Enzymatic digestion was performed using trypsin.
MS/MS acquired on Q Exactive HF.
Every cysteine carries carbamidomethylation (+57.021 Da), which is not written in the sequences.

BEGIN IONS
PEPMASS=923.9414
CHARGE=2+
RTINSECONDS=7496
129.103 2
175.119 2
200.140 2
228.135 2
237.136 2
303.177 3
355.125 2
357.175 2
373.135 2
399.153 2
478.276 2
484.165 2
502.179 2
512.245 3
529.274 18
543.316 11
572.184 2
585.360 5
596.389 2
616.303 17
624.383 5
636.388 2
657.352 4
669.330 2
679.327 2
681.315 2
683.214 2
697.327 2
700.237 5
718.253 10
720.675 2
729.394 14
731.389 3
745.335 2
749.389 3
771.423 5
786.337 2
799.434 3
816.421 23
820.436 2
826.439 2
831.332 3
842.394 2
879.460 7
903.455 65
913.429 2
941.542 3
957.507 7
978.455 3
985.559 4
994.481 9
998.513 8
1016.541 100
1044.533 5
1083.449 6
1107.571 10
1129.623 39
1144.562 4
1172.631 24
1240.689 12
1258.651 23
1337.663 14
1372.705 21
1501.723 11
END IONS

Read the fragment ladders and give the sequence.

The precursor at m/z 923.9414, charge 2+, has a neutral mass of 1845.868 Da.

y-ion ladder, read starting at the C-terminus, from H2O plus a proton (19.018):
y1 175.119: +156.101 = R
y2 303.177: +128.058 = Q
y4 529.274: +226.097 = maybe E + P; order not shown
y5 616.303: +87.029 = S
y6 729.394: +113.091 = L/I
y7 816.421: +87.027 = S
y8 903.455: +87.034 = S
y9 1016.541: +113.086 = L/I
y10 1129.623: +113.082 = L/I
y11 1258.651: +129.028 = E
y12 1372.705: +114.054 = N
From the final y ion to the whole peptide (MH+): 474.17 = unidentified residues

b ions, from the N-terminus, starting at a proton (1.007):
b ion 718.253: +717.246 = unidentified residues
b ion 831.332: +113.079 = L/I

Sequence with mass gaps: <474.17>NELLSSLS<226.097>QR. Leu and Ile weigh the same, so both are written L.

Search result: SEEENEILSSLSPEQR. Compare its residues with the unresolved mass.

SEEE accounts for the 474.17 gap (calc. 474.160).
PE accounts for the 226.097 gap (calc. 226.095).
Peptide mass: 1845.859 Da (calculated).

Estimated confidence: almost certain, 99%
Peaks accounted for: 1016.541 y9; 903.455 y8; 1129.623 y10; 1258.651 y11; 816.421 y7; 1372.705 y12; 529.274 y4; 616.303 y5; 729.394 y6; 718.253 b6; 998.513 y9-18; 700.237 b6-18; 512.245 y4-17; 831.332 b7; 303.177 y2; 572.184 b5-17; 357.175 int NEI; 175.119 y1; 502.179 int EEEN; 373.135 int EEN; 355.125 int EEN-18